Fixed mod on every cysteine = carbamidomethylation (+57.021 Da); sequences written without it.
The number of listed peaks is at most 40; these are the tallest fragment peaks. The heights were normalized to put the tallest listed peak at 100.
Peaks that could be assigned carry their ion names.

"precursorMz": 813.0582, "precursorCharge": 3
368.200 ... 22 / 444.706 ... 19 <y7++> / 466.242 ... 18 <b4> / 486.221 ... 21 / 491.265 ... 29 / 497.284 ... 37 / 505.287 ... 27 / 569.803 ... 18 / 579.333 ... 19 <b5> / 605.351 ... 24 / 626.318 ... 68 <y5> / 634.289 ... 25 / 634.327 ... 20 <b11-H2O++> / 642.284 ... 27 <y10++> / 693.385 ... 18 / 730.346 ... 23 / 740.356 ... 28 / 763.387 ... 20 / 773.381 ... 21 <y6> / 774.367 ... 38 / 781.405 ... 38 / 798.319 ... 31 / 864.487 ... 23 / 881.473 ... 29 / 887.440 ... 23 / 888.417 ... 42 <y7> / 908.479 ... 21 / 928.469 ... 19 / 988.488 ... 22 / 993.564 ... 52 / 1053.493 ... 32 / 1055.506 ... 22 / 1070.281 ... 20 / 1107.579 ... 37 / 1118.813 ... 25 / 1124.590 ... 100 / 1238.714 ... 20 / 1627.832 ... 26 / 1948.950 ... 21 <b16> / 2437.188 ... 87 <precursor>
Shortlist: {"ISQHLDFISIMTYDFHGAWR": "good, 90%"}
Molecular formula: C113H161N29O30S
Calculated monoisotopic mass: 2436.1685 Da
Mass error: -6.4 ppm
Explained intensity: 28%
Bonds covered: 7 of 19
From protein: Chitinase-3-like protein 1 (CHI3L1, P36222)
Protein positions: 194-213
Species: Homo sapiens
Residues whose order the peaks leave open: I1-H4, D6-I10, M11-Y13, G17-R20

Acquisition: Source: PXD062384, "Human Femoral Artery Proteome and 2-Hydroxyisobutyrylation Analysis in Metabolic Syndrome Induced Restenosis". The sample is from Homo sapiens. The peptides result from digestion with trypsin. Instrument for these spectra: timsTOF Pro. Fragment peaks have been charge-reduced to 1+ wherever their charge could be determined.